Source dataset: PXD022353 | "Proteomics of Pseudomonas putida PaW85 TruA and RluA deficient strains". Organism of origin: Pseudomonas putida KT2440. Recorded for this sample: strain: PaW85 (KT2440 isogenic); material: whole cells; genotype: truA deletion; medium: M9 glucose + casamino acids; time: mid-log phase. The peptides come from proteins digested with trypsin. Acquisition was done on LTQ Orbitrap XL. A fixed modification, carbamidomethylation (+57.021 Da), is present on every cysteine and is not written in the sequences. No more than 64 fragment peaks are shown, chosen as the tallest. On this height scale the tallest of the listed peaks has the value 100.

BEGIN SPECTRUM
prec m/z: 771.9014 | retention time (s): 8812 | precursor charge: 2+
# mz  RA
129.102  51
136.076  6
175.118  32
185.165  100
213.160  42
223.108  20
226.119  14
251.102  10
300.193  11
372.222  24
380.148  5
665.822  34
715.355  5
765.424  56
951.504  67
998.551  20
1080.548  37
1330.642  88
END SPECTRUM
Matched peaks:
175.118 y1 +R
765.424 y6
951.504 y7 +W
1080.548 y8 +E
1330.642 y10 +SY
665.822 y10²⁺
715.355 y11²⁺ +V
213.160 b2 +IV
300.193 b3 +S
185.165 a2
223.108 internal-SY-CO
251.102 internal-SY
380.148 internal-SYE
136.076 Y immonium
Suggested sequence: IVSYEWGEYIKR
How sure: low
Other candidates: IVSYEWGEYLKR [low]
These differ only by I and L, which have the same mass.
Neutral mass: 1541.788 Da